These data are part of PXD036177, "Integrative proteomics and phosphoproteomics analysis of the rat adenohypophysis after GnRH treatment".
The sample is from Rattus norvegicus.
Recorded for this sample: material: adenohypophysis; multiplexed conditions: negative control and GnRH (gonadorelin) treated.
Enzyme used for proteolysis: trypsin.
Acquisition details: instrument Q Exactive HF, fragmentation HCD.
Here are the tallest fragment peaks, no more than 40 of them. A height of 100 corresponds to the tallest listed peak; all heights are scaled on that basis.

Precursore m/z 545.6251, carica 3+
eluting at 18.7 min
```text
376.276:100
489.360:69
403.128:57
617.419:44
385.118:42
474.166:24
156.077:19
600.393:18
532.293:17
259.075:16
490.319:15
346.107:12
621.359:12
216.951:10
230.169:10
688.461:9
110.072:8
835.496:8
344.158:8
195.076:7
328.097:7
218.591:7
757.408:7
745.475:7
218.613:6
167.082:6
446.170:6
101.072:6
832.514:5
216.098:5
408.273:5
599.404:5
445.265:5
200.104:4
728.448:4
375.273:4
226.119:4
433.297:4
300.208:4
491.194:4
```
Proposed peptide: [TMT6plex]-SQSPQQEMGGK[TMT6plex]
Match probability: 99%
Mods: a TMT 6/10/11-plex tag on the N-terminus and a TMT 6/10/11-plex tag on K11 | Molecular formula: C62[13C]8H117N17[15N]2O23S | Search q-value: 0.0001 | Measured neutral mass: 1633.853 Da | Order not shown by the fragments: S1-Q2, P4-Q5, Q6-E7
Fragment assignments: y1 at 376.276, y2 at 433.297, y3 at 490.319, y4 at 621.359, b2 at 445.265, b3 at 532.293, b5 at 757.408, QEMG internal at 446.170, immonium Q at 101.072, intact tag at 230.169